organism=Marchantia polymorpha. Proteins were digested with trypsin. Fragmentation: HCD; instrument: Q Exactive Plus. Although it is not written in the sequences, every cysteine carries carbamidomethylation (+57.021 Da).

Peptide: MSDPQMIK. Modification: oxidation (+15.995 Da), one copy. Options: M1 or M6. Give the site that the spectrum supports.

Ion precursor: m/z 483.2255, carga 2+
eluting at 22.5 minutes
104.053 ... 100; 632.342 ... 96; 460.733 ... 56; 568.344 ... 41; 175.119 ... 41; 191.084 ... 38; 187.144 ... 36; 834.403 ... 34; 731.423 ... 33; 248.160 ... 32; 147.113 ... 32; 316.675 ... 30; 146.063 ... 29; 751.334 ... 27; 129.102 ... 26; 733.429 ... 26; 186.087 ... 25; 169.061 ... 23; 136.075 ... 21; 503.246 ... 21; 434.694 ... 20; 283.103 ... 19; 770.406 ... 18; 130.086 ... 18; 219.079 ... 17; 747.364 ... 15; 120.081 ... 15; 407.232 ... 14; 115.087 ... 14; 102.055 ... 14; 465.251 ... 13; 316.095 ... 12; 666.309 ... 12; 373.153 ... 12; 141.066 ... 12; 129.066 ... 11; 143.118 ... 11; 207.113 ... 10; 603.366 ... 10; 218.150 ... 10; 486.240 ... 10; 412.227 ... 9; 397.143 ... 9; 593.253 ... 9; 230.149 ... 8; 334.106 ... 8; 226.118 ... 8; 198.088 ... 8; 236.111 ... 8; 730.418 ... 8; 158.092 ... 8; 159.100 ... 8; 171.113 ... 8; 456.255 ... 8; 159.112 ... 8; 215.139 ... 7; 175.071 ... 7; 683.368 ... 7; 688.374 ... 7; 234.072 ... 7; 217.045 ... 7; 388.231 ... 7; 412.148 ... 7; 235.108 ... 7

It is M6, and not M1, that fits y5^2+ at 316.675, y5 at 632.342 and y7 at 834.403. The site is M6, that is, MSDPQM(ox)IK.

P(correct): 0.99
Peak assignments: M immonium at 104.053, y1-18 at 129.102, y1-17 at 130.086, y1 at 147.113, a2 at 191.084, b2 at 219.079, b3-18 at 316.095, y5^2+ at 316.675, b3 at 334.106, internal-PQM(ox) at 373.153, y3 at 407.232, internal-PQM(ox)I at 486.240, y5-64 at 568.344, y5 at 632.342, y6-64 at 683.368, y6 at 747.364, y7-64 at 770.406, y7 at 834.403